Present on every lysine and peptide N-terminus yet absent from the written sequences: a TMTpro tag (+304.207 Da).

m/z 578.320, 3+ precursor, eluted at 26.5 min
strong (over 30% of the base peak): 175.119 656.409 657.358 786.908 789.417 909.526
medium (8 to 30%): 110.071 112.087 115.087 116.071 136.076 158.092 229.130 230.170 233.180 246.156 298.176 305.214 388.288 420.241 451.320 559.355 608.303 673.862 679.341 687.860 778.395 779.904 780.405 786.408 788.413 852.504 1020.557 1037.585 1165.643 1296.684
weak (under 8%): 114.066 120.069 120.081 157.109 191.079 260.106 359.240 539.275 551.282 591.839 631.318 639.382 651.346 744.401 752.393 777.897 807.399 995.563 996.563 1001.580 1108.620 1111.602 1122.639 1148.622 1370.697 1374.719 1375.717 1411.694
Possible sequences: {"DMGAQGGRPSLIAR": "99%"}
Modifications: only the fixed ones | Intensity explained: 63% | Bonds covered: 11 of 13 | Source protein: Chromobox protein homolog 8 (CBX8, Q9HC52) | Location: 323-336 | Order not fixed by the main ion series: G6-R8
Peak labels: {"imm R-NH3": 112.087, "y(1)-H2O": 157.109, "y(1)-NH3": 158.092, "y(1)": 175.119, "y(2)-NH3": 229.130, "y(2)": 246.156, "internal MGA": 260.106, "internal PSL": 298.176, "cleaved tag": 305.214, "y(3)": 359.240, "b(1)": 420.241, "b(8)^2": 539.275, "b(2)": 551.282, "y(5)": 559.355, "y(12)^2": 591.839, "b(3)": 608.303, "b(10)^2": 631.318, "y(6)-NH3": 639.382, "a(4)": 651.346, "y(6)": 656.409, "y(13)^2": 657.358, "b(4)": 679.341, "b(11)^2": 687.860, "b(12)^2": 744.401, "b(5)": 807.399, "y(8)-NH3": 852.504, "y(9)-NH3": 909.526, "y(10)-NH3": 1037.585, "y(11)-NH3": 1108.620, "y(12)-NH3": 1165.643, "y(13)-NH3": 1296.684, "b(11)": 1374.719, "b(11)+i": 1375.717}

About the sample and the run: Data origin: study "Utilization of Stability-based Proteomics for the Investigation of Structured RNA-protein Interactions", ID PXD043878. The sample was prepared from Homo sapiens. Sample details: strain: LNCaP; material: nuclear lysate. Cleaved with trypsin. Fragmentation by HCD; spectra measured on Orbitrap Exploris 480.